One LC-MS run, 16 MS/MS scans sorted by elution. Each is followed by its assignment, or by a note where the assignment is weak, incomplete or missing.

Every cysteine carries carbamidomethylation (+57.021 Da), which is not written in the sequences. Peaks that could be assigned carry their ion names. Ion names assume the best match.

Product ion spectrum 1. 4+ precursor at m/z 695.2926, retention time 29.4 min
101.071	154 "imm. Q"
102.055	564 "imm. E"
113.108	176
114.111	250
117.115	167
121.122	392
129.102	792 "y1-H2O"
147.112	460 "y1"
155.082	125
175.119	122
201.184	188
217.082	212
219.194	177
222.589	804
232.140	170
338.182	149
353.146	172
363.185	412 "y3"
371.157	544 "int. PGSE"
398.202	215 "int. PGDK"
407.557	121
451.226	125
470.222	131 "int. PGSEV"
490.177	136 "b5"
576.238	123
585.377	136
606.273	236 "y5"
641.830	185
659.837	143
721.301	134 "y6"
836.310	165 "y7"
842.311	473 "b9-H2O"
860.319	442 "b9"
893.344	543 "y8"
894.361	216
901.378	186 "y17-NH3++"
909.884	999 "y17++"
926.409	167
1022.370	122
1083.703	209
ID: SGDETPGSEVPGDKAAEEQGDDQDSEK picked at isotope +1
Est. probability: 0.90
Molecular formula: C109H169N31O54
Calculated mass: 2776.1431 Da
Residues the ladder does not order: S1-T5, P6-E9, P11-Q19, Q23-D24, S25-E26

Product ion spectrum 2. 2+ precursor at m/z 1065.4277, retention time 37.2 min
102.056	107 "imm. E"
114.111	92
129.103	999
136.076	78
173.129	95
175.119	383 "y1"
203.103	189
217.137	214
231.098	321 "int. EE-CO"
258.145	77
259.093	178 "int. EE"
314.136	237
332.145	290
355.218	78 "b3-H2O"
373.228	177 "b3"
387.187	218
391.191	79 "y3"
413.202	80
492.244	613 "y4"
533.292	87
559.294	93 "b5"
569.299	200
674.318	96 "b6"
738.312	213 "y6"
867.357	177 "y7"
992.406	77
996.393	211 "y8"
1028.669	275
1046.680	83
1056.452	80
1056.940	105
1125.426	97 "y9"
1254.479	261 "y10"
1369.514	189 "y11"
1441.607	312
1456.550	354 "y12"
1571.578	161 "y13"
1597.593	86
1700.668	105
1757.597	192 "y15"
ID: KMLGEDSDEEEEMDTSER
Est. probability: 0.99
Molecular formula: C82H132N22O40S2
Calculated mass: 2128.8413 Da
Residues the ladder does not order: K1-L3, G4-E5, M13-D14, S16-E17

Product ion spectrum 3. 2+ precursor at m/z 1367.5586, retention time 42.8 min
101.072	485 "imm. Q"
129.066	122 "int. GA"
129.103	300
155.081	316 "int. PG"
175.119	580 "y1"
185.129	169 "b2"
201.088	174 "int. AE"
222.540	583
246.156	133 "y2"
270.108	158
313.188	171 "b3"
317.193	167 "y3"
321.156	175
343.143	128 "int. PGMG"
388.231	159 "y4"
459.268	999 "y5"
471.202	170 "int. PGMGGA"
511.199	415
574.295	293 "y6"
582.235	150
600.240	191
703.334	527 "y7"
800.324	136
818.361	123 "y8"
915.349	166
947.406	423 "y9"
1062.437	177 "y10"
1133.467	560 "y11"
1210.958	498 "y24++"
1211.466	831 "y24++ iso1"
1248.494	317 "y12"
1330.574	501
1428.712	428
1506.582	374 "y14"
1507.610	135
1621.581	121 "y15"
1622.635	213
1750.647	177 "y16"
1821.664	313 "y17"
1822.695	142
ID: LAQPGMGGAEAEDEEDADEDEDAAAAR picked at isotope +1
Est. probability: 0.90
Molecular formula: C107H165N31O51S
Calculated mass: 2732.0991 Da
Residues the ladder does not order: L1-A2, P4-E10

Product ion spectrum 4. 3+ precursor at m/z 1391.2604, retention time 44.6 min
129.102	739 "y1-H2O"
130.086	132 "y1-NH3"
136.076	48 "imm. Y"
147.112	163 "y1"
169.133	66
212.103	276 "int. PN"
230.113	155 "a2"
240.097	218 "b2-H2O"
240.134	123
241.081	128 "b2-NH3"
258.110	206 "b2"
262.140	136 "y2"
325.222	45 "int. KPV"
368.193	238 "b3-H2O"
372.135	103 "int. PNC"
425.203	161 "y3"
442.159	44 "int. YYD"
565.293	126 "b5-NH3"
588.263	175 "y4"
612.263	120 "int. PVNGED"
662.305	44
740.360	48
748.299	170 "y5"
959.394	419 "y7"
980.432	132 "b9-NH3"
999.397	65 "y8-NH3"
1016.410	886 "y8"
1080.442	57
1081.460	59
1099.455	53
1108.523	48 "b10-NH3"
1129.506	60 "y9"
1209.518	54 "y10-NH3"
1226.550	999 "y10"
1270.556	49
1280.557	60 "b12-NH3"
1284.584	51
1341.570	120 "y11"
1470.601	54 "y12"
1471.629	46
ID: QEKPVNGEDKGDSGVDTQNSEGNADEEDPLGPNCYYDK picked at isotope +1
Est. probability: 0.85
Molecular formula: C170H256N48O73S
Calculated mass: 4169.7516 Da
Residues the ladder does not order: Q1-E2, K3-E26, P32-N33

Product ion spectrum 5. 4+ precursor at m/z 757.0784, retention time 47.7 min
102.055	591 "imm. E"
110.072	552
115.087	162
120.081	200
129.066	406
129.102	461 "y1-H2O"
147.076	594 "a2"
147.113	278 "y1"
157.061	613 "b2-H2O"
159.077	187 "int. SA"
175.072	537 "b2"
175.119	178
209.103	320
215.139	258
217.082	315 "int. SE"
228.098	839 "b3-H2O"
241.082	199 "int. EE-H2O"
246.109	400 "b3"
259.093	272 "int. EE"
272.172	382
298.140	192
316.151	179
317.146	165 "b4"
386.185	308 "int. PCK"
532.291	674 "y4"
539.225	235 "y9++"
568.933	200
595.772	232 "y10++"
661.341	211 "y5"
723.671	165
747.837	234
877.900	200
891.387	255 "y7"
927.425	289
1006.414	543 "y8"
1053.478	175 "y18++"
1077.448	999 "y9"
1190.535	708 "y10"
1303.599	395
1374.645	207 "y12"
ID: SSAASEEEEEKESEEAILADDDEPCKK
Est. probability: 0.99
Molecular formula: C121H193N31O57S
Calculated mass: 3024.2877 Da
Residues the ladder does not order: S5-E9, E10-E15, A16-I17, P24-K26

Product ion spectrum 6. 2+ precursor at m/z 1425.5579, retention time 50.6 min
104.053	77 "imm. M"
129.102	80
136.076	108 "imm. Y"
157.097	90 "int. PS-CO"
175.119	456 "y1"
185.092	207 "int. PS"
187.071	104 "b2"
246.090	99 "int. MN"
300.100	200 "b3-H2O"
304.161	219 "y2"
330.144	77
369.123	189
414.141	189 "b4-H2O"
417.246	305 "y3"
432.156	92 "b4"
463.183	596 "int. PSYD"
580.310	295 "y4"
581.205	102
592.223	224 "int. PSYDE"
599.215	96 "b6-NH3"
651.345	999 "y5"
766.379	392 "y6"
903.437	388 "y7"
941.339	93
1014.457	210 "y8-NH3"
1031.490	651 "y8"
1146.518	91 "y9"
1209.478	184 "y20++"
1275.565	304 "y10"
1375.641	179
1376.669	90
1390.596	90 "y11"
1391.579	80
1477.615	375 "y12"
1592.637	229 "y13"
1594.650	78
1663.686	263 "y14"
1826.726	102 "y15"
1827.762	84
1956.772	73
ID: EGMNPSYDEYADSDEDQHDAYLER picked at isotope +1
Est. probability: 0.90
Molecular formula: C118H165N31O50S
Calculated mass: 2848.1042 Da
Residues the ladder does not order: E1-G2, M3-N4, P5-E9

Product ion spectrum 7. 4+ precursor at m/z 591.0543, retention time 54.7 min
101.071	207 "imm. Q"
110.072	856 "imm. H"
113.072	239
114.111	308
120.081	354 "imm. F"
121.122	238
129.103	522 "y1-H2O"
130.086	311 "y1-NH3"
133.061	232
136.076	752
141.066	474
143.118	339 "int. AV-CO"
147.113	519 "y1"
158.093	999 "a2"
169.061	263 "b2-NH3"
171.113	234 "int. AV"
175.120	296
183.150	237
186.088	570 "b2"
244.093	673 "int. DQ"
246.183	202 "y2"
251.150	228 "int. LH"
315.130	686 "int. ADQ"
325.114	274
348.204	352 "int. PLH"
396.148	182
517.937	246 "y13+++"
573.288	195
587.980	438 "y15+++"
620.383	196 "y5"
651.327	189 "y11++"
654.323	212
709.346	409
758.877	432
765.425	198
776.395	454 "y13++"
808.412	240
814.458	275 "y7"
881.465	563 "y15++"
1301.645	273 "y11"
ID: NADQAVPLHLACQQGHFQVVK picked at isotope +1
Est. probability: 0.90
Molecular formula: C103H162N32O30S
Calculated mass: 2359.1855 Da
Residues the ladder does not order: N1-A2, D3-V6, P7-L8, H9-L10, A11-Q14, G15-H16, F17-V19

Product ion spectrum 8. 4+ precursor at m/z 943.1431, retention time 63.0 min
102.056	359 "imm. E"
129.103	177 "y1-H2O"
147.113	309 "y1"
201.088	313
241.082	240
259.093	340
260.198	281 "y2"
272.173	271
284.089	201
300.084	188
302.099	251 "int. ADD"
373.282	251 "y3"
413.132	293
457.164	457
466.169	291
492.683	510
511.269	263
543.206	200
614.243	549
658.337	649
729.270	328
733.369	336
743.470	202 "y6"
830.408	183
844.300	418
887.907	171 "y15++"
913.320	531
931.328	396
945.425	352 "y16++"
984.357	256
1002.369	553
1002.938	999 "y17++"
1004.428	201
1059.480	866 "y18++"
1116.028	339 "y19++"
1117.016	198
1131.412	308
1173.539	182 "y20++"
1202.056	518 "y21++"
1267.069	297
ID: [Carbamyl]-M[Oxidation]ESEGGADDSAEEGDLLDDDDNEDRGDDQLELIK
Est. probability: 0.90
Molecular formula: C147H229N41O73S
Calculated mass: 3768.5188 Da
Residues the ladder does not order: M1-E13, D20-D28, Q29-E31

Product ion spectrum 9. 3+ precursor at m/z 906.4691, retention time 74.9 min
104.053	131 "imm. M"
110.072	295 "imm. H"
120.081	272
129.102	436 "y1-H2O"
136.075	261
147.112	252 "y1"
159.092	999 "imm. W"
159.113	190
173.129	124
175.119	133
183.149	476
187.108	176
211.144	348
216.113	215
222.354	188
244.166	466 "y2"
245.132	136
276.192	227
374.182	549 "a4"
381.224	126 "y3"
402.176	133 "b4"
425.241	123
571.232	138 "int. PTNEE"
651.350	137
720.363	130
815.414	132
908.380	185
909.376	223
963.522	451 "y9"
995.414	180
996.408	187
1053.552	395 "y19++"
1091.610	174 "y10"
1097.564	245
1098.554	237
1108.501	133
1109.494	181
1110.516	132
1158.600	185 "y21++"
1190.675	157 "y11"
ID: ASGWPLPTNEEMTLVKPDGTVLHPK
Est. probability: 0.90
Molecular formula: C122H193N31O37S
Calculated mass: 2716.3894 Da
Residues the ladder does not order: A1-W4, P5-L6, P7-L14, P17-L22

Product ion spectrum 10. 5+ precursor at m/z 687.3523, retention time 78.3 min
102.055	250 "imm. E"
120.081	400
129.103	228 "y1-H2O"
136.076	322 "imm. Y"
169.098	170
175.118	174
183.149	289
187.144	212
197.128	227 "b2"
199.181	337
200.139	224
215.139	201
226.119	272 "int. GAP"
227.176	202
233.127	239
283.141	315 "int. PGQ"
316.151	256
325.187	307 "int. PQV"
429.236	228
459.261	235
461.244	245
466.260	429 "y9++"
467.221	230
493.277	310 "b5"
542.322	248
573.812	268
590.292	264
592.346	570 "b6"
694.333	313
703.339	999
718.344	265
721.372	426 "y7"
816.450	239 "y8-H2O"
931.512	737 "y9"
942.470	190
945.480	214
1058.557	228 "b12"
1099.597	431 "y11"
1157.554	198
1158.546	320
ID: PVAPQVPSPGGAPGQGPYPYSLSEPAPLTLDTSGK
Est. probability: 0.60

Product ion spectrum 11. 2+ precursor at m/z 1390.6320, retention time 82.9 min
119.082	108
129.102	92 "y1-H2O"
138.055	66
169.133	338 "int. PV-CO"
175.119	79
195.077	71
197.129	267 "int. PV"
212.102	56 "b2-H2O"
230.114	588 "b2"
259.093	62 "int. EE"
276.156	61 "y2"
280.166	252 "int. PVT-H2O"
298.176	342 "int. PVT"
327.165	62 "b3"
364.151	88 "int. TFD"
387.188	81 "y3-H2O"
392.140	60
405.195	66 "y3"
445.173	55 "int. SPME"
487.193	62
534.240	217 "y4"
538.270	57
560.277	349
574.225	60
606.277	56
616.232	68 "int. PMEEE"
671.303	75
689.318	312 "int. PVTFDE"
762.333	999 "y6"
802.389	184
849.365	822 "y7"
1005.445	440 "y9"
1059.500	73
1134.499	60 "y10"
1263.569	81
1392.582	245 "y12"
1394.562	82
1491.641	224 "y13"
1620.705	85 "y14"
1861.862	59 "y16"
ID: TQPVTFDEIQEVEEEGVSPMEEEK picked at isotope +1
Est. probability: 0.90
Molecular formula: C118H183N27O48S
Calculated mass: 2778.2430 Da
Residues the ladder does not order: T1-Q2, V4-E8, I9-Q10, G16-V17, P19-M20, E23-K24

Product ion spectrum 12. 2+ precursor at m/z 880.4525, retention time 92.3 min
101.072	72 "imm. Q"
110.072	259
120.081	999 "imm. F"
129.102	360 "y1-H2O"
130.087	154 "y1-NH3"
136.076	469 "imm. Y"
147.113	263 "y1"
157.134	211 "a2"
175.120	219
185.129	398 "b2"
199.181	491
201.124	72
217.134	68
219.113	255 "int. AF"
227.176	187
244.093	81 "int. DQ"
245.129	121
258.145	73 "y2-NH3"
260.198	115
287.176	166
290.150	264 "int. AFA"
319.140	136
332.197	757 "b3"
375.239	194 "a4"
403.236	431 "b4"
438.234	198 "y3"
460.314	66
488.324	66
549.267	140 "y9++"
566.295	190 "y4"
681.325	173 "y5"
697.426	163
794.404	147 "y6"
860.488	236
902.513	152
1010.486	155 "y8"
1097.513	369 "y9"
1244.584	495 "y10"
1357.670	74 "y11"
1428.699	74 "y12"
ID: LAFAIFSSEIDQYQK
Est. probability: 0.99
Molecular formula: C82H122N18O25
Calculated mass: 1758.8829 Da
Residues the ladder does not order: L1-A2, S8-E9, Y13-Q14

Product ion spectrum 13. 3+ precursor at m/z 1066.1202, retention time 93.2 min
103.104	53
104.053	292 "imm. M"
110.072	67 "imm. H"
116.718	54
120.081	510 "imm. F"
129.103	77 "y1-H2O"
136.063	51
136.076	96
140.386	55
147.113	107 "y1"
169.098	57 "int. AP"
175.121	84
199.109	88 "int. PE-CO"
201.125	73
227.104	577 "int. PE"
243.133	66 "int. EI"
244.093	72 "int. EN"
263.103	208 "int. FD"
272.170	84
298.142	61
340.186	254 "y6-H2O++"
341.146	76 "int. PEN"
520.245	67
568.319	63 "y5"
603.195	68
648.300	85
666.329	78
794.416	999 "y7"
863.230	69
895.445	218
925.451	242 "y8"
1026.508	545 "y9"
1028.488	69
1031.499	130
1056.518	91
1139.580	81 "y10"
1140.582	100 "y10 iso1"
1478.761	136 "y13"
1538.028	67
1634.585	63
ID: GDMSDEDDENEFFDAPEIITMPENLGHK picked at isotope +1
Est. probability: 0.90
Molecular formula: C135H199N33O53S2
Calculated mass: 3194.3332 Da
Residues the ladder does not order: G1-A15, P16-I18, P22-E23, N24-H27

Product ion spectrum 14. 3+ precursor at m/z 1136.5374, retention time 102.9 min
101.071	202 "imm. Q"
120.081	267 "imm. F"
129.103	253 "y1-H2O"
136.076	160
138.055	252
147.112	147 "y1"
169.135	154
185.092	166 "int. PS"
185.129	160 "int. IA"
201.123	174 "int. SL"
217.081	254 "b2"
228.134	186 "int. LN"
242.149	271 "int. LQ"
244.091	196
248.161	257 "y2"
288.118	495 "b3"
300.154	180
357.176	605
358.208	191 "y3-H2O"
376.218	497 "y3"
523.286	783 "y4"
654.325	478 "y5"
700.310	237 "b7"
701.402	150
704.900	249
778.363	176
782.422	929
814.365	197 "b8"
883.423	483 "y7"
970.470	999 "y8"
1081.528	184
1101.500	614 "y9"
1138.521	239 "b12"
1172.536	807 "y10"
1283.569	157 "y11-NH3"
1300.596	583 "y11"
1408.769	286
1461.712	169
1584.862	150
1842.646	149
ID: SEAPDSLNGPLGPSEASIASNLQAMSTQMFQTK
Est. probability: 0.99
Molecular formula: C143H231N39O53S2
Calculated mass: 3406.6021 Da
Residues the ladder does not order: S1-E2, P4-L7, G9-G12, P13-L22, T27-Q28

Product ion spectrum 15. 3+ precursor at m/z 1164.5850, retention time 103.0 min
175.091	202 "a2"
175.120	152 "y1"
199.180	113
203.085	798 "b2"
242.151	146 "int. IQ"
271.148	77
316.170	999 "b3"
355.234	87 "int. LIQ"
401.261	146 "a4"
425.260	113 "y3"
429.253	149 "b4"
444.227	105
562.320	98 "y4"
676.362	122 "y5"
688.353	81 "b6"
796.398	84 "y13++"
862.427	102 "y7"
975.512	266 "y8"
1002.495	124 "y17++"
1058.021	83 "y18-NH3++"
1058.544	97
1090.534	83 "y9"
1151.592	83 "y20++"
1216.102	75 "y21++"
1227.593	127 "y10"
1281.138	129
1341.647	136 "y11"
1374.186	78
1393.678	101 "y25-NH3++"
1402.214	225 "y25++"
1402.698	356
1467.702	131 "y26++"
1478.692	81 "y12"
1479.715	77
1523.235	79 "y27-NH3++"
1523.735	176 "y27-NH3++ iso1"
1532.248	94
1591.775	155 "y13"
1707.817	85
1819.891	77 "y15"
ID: MALIQMGSVEEAVQALIDLHNHDLGENHHLR picked at isotope +1
Est. probability: 0.90
Molecular formula: C149H240N46O47S2
Calculated mass: 3489.7245 Da
Residues the ladder does not order: M1-A2, G7-E10, A12-Q14, A15-L16, I17-D18, G25-E26, H29-L30

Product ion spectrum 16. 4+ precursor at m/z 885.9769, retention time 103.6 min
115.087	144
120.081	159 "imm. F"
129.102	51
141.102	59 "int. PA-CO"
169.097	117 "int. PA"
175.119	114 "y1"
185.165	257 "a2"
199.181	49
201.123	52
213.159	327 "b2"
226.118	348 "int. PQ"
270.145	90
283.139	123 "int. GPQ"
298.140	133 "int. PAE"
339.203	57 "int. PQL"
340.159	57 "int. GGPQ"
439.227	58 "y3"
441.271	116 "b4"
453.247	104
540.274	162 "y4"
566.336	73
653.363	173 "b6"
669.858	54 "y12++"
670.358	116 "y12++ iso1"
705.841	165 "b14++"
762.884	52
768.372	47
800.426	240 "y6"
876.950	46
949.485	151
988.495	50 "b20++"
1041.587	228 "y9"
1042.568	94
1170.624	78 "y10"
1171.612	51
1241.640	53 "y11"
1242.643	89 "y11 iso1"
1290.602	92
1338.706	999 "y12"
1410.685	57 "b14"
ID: VLLDPDGREEATGGLLGGPQLLPAEGALFLTTYR picked at isotope +1
Est. probability: 0.90
Molecular formula: C159H255N41O50
Calculated mass: 3538.8671 Da
Residues the ladder does not order: V1-L2, L3-D4, P5-D6, G7-G14, L15-Q20, G26-L28, F29-L30, T32-Y33

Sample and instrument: The sample was obtained from Homo sapiens. Peptides were generated by digestion with trypsin. MS2 fragmentation method: HCD.